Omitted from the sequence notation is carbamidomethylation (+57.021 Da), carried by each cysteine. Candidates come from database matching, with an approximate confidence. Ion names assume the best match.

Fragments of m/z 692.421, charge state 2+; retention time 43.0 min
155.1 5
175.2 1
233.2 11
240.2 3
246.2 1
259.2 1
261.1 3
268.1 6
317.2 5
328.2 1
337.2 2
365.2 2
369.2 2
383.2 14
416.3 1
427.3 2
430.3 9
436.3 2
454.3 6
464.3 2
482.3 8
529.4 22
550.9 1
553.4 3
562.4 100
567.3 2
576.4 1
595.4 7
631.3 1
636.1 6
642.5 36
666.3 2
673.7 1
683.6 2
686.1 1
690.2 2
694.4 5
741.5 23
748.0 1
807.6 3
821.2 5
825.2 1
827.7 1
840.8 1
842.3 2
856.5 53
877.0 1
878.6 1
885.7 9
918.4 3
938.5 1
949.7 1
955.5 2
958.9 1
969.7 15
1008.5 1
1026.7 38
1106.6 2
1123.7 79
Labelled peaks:
175.2: y1 +R
246.2: y2 +A
317.2: y3 +A
430.3: y4 +I
529.4: y5 +V
642.5: y6 +L
741.5: y7 +V
856.5: y8 +D
969.7: y9 +I
1026.7: y10 +G
1123.7: y11 +P
562.4: y11 2+
636.1: y12 2+ +F
261.1: b2 +LF
553.4: y11-H2O 2+
233.2: a2
Ranked matches:
1) LFPGIDVLVIAAR (99%)
PTMs: none | Molecular formula: C66H110N16O16 | Matched intensity: 77% | Bonds covered: 12 of 12 | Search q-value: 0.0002

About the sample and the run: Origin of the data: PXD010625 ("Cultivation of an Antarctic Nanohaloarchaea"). Conditions of this sample: run type: fraction series; organism: Candidatus Nanohaloarchaeum antarcticus with Halorubrum lacusprofundi (enrichment co-culture); material: cells (whole cell protein extract); extract: SDS-PAGE gel slice, in-gel trypsin digest; fraction: gel slice below 52 kDa. Protease for the digest: trypsin. Instrument used: Orbitrap Fusion Lumos. Fragment tolerance: 0.5 m/z.